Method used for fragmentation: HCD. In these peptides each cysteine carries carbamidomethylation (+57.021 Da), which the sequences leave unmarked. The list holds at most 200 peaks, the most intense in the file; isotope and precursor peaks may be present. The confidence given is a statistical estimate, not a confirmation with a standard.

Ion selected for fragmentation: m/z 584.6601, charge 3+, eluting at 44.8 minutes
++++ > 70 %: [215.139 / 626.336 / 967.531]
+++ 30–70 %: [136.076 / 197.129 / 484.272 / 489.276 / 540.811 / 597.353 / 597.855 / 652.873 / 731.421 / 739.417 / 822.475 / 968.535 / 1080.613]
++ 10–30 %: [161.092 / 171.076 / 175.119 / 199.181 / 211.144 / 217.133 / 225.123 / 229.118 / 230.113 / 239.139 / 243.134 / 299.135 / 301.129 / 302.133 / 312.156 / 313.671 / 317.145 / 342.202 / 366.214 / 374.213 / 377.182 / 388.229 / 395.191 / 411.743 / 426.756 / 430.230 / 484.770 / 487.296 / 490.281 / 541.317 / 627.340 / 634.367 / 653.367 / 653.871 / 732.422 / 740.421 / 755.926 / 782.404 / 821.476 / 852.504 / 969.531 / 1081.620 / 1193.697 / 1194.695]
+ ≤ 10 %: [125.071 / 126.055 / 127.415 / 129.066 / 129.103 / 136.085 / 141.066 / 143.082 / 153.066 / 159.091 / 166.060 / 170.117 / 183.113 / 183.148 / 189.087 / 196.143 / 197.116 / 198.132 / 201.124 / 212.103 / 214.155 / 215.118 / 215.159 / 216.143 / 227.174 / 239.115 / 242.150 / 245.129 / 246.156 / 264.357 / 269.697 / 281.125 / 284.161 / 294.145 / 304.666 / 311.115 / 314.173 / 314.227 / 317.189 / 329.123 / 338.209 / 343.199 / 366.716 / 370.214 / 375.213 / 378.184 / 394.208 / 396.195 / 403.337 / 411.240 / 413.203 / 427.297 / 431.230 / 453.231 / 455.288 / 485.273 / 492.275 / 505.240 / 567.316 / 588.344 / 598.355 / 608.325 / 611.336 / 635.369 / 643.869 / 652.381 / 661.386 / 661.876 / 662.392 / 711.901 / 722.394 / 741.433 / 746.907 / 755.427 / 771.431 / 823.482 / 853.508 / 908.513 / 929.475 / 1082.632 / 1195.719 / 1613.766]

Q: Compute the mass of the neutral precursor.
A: (m/z − 1.00728) × 3 = 1750.958 Da.

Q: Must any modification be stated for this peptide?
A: No modification to report.

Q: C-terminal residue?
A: R, that is, arginine.

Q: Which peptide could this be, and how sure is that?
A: ELSTQLIDIIHTAAAR
Assignment confidence: confident, 99%

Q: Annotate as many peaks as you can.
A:
175.12 y1
246.16 y2
317.19 y3
388.23 y4
489.28 y5
626.34 y6
313.67 y6 2+
739.42 y7
370.21 y7 2+
852.50 y8
426.76 y8 2+
967.53 y9
484.27 y9 2+
1080.61 y10
540.81 y10 2+
1193.70 y11
597.35 y11 2+
661.39 y12 2+
711.90 y13 2+
755.43 y14 2+
243.13 b2
608.33 y6-H2O
304.67 y6-H2O 2+
722.39 y7-NH3
588.34 y11-H2O 2+
652.38 y12-H2O 2+
652.87 y12-NH3 2+
746.91 y14-NH3 2+
225.12 b2-H2O
312.16 b3-H2O
413.20 b4-H2O
215.14 a2
143.08 internal AA
161.09 internal ST-CO
171.08 internal ST-H2O
183.11 internal LS-H2O
189.09 internal ST
199.18 internal LI-CO
201.12 internal LS
212.10 internal TQ-H2O
214.16 internal QL-CO
227.17 internal LI
229.12 internal ID
230.11 internal TQ
239.12 internal HT
242.15 internal QL
299.14 internal STQ-H2O
317.15 internal STQ
342.20 internal LID
343.20 internal TQL
430.23 internal LSTQ
455.29 internal LIDI
216.14 a2 13C
314.17 y6 2+ 13C
431.23 internal LSTQ 13C
484.77 y9 2+ 13C
485.27 y9 2+ 13C2
490.28 y5 13C
541.32 y10 2+ 13C
597.86 y11 2+ 13C
598.36 y11 2+ 13C2
627.34 y6 13C
740.42 y7 13C
853.51 y8 13C
968.54 y9 13C
969.53 y9 13C2
1081.62 y10 13C
1082.63 y10 13C2
1194.70 y11 13C

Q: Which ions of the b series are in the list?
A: b2.

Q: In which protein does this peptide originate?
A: Testis-expressed protein 10 (TEX10, Q9NXF1), residues 568 to 583.

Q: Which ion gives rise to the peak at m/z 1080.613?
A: At m/z 1080.613: y10, corresponding to the last 10 residues (IDIIHTAAAR), charge 1+.

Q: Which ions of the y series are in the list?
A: y1, y2, y3, y4, y5, y6, y7, y8, y9, y10, y11, y12, y13 and y14.